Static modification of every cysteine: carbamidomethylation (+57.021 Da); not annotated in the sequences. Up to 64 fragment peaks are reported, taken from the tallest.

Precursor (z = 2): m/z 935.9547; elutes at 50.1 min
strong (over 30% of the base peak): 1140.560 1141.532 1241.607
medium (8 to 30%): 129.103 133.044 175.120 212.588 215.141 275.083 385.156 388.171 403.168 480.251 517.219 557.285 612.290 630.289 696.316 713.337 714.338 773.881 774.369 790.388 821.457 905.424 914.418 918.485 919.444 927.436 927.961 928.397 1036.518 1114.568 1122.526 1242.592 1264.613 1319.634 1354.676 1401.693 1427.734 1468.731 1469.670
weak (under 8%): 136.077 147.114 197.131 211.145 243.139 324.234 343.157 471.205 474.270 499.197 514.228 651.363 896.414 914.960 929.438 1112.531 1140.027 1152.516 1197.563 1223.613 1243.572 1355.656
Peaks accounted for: y1-H2O 129.103, immonium C(cam) 133.044, immonium Y 136.077, y1 147.114, a2 215.141, b2 243.139, b3-H2O 385.156, int ICN 388.171, b3 403.168, b4-H2O 499.197, b4 517.219, b5-H2O 612.290, b5 630.289, y6-H2O 696.316, b6-H2O 713.337, y6 714.338, precursor-NH3²⁺ 927.436, y10-H2O 1122.526, y10 1140.560, y11-H2O 1223.613, y11 1241.607, y12 1354.676, y13 1468.731
Candidate: EICNLTPDTLTSDTYK (confidence 0.90)
Calculated mass: 1869.8666 Da | Mass error: +15.1 ppm | Bond coverage: 7 of 15 | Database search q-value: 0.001 | Measured neutral mass: 1869.895 Da | Residues the ladder does not order: E1-I2, P7-L10, T11-Y15

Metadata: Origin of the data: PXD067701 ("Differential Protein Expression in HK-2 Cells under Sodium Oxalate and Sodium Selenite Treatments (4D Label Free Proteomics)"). This sample is of Homo sapiens origin. Recorded for this sample: strain: HK-2; material: cells. Digestion: trypsin. Mass spectrometer Q Exactive, fragmentation HCD.